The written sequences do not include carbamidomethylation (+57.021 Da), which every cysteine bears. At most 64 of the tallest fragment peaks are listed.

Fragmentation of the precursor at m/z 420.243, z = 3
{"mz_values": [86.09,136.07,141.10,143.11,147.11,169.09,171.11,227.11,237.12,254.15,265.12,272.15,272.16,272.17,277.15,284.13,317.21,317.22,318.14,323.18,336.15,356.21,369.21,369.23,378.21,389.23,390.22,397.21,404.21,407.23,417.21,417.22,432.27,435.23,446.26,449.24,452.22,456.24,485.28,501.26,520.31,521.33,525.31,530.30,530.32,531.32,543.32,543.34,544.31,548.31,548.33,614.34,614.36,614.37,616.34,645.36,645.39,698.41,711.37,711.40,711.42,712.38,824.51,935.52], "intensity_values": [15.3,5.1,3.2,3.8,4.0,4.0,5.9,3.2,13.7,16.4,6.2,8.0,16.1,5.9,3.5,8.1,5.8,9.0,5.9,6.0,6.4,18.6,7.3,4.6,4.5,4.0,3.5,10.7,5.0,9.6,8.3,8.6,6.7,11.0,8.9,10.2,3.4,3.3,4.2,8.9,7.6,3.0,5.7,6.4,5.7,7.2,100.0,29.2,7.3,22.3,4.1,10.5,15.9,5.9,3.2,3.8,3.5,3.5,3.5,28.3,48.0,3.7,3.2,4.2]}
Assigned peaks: 317.22: y(3) +GLK | 446.26: y(4) +E | 543.32: y(5) +P | 614.36: y(6) +A | 711.40: y(7) +P | 356.21: y(7)^2 | 824.51: y(8) +L | 272.16: b(3) +VAT | 435.23: b(4) +Y | 548.31: b(5) +L | 645.36: b(6) +P | 525.31: y(5)-H2O | 485.28: y(9)-H2O^2 | 254.15: b(3)-H2O | 417.21: b(4)-H2O | 530.30: b(5)-H2O | 407.23: a(4) | 227.11: PE internal | 277.15: YL internal | 284.13: PEG internal | 397.21: PEGL internal | 449.24: ATYL internal | 86.09: immonium L/I | 136.07: immonium Y
Best match: VATYLPAPEGLK, 99%
Mods: none
Elemental formula: C59H95N13O17
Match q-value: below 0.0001
Protein match: Tenascin (TNC, P24821)
Residues: 708-719
Species: Homo sapiens

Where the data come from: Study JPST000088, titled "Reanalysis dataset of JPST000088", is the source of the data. Species of origin: Homo sapiens. The sample was digested using trypsin. Instrument of acquisition: TripleTOF 5600.